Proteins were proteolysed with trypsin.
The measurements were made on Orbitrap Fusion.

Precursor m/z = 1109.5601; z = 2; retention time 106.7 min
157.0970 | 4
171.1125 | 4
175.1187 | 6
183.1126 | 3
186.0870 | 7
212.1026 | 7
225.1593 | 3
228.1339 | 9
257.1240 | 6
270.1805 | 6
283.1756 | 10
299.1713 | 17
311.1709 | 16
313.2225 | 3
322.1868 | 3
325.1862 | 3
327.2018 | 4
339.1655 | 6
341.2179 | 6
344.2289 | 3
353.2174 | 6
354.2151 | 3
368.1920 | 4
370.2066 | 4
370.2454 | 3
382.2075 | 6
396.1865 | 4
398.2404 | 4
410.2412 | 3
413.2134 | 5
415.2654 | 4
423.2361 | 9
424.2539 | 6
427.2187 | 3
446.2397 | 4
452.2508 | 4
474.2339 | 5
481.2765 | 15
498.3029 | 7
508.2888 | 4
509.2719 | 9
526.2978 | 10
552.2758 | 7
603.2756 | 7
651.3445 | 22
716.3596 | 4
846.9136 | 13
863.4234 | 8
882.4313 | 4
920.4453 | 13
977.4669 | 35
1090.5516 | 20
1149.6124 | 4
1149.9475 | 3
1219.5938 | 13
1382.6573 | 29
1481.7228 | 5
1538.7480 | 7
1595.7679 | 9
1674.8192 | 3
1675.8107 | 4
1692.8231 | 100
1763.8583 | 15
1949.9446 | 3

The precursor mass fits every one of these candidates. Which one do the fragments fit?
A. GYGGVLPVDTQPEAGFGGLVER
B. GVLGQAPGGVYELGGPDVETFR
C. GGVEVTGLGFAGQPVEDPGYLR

Which one? B, GVLGQAPGGVYELGGPDVETFR.

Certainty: 99%
Explained peaks: b2 at 157.0970, int LG at 171.1125, y1 at 175.1187, int GQ at 186.0870, int PGG at 212.1026, int LGG at 228.1339, int GQA at 257.1240, b3 at 270.1805, int LGQ at 299.1713, int PGGV at 311.1709, y2 at 322.1868, int LGGP at 325.1862, b4 at 327.2018, int LGQA at 370.2066, int VLGQ at 398.2404, y3 at 423.2361, int PGGVY at 474.2339, a6 at 498.3029, b6-H2O at 508.2888, b6-NH3 at 509.2719, b6 at 526.2978, y4 at 552.2758, int PGGVYE at 603.2756, y5 at 651.3445, y16^2 at 846.9136, y7 at 863.4234, y17^2 at 882.4313, y8 at 920.4453, y9 at 977.4669, y10 at 1090.5516, y11 at 1219.5938, y12 at 1382.6573, y13 at 1481.7228, y14 at 1538.7480, y15 at 1595.7679, y16-H2O at 1674.8192, y16-H2O 13C at 1675.8107, y16 at 1692.8231, y17 at 1763.8583